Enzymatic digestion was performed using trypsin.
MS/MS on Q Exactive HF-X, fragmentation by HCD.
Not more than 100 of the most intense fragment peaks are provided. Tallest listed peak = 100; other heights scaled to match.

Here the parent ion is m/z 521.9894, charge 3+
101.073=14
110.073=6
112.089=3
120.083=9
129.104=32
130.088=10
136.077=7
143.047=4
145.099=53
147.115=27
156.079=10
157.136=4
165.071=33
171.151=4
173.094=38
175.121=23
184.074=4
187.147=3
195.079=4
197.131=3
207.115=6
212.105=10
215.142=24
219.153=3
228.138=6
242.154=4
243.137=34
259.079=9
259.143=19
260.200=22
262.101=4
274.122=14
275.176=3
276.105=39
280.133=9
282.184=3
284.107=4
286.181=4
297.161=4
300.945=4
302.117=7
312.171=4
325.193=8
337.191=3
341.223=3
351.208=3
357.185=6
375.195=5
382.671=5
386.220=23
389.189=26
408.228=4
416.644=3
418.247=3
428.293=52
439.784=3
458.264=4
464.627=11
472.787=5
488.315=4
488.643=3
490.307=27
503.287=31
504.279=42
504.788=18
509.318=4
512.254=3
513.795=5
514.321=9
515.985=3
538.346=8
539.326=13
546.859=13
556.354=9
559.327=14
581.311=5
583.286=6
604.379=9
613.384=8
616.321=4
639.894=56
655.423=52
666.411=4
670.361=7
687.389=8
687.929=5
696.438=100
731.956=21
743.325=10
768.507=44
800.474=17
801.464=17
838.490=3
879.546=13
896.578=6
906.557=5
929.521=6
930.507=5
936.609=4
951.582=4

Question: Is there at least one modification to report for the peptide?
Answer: No modifications to list.

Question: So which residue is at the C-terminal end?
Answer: Arginine, R.

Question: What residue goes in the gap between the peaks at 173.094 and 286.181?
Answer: Gap: 113.087 | Match: leucine or isoleucine (L/I) | Residue mass: 113.084

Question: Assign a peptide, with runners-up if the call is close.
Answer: TALADRPLLVKPNR
P(correct): 0.99
Other candidates: none found

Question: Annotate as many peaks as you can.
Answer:
  112.089 R-NH3 immonium
  145.099 a2
  173.094 b2
  175.121 y1
  286.181 b3
  386.220 y3
  464.627 y12^3+
  514.321 y4
  515.985 precursor-H2O^3+
  538.346 y9-NH3^2+
  546.859 y9^2+
  604.379 y10^2+
  613.384 y5
  639.894 y11^2+
  687.929 y12-NH3^2+
  696.438 y12^2+
  731.956 y13^2+
  838.490 b8
  936.609 y8
  951.582 b9
Likely co-fragmented peptide: M(ox)QIVQPALK (2+), giving y1 147.115, y2 260.200, b2 276.105, b3 389.189, y4 428.293, y5 556.354, b5 616.321, y6 655.423, y7 768.507